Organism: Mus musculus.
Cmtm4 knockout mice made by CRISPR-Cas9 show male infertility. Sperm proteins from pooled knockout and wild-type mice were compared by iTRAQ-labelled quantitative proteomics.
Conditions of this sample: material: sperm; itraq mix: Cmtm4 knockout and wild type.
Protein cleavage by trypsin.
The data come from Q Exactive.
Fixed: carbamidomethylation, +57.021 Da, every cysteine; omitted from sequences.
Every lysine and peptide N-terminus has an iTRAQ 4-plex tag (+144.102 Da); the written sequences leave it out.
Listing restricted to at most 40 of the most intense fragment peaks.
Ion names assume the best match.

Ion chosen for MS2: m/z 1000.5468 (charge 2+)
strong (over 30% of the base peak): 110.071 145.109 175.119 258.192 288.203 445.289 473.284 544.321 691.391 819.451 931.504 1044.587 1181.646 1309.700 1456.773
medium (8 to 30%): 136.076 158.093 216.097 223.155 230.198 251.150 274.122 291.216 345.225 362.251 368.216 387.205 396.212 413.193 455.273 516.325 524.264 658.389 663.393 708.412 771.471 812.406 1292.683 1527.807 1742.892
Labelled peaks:
175.119  y1 +R
288.203  y2 +I
658.389  y5 +LQE
771.471  y6 +L
931.504  y7 +C
1044.587  y8 +L
1181.646  y9 +H
1309.700  y10 +Q
1456.773  y11 +F
1527.807  y12 +A
1742.892  y14 +SQ
258.192  b1 +I
345.225  b2 +S
473.284  b3 +Q
544.321  b4 +A
691.391  b5 +F
819.451  b6 +Q
158.093  y1-NH3
1292.683  y10-NH3
455.273  b3-H2O
230.198  a1
445.289  a3
516.325  a4
663.393  a5
216.097  internal-SQ
223.155  internal-HL-CO
251.150  internal-HL
274.122  internal-LC
387.205  internal-LCL
413.193  internal-FQH
524.264  internal-HLCL
110.071  imm H
145.109  tag ion
Best candidate: ISQAFQHLCLLQEIR
Confidence: 99%
Lower-ranked matches: none in contention
Mods: only the fixed ones
Chemical formula: C86[13C]3H146N25[15N]O24S
Calculated monoisotopic mass: 1999.0795 Da
Error: -0.2 ppm
Matched intensity: 91%
Bonds covered: 12 of 14
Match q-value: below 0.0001
Observed mass: 1999.079 Da